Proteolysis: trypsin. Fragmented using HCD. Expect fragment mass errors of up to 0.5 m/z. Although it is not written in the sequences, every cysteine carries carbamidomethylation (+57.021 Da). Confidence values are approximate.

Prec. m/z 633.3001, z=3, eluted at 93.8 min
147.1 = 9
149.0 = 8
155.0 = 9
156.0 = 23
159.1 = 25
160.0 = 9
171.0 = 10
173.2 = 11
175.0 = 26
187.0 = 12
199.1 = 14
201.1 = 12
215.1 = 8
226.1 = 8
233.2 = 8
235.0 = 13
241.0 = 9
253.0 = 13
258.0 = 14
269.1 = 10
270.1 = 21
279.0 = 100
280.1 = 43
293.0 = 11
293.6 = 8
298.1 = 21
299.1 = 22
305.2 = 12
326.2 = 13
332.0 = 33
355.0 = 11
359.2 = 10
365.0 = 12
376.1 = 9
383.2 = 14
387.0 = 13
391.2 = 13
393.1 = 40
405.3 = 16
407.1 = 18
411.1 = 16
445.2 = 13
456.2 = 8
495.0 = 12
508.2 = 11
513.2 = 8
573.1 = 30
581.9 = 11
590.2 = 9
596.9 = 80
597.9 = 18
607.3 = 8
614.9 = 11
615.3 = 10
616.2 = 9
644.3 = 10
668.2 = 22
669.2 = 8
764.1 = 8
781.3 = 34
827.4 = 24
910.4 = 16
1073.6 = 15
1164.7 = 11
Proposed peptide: EAGFWAYYEICTFLK
Posterior probability: 99%
Precursor mass error: +1.5 ppm | Share of listed intensity explained: 23% | Neutral mass: 1896.878 Da | Order not fixed by the main ion series: E1-A2, F4-Y7, F13-L14
Ion assignments: [(147.1, "y1+"), (407.1, "y3+"), (508.2, "y4+"), (668.2, "y5+"), (781.3, "y6+"), (391.2, "y6++"), (910.4, "y7+"), (456.2, "y7++"), (1073.6, "y8+"), (201.1, "b2+"), (258.0, "b3+"), (495.0, "b8++"), (573.1, "b5-H2O+"), (644.3, "b6-H2O+"), (159.1, "W immonium"), (669.2, "y5+ M+1")]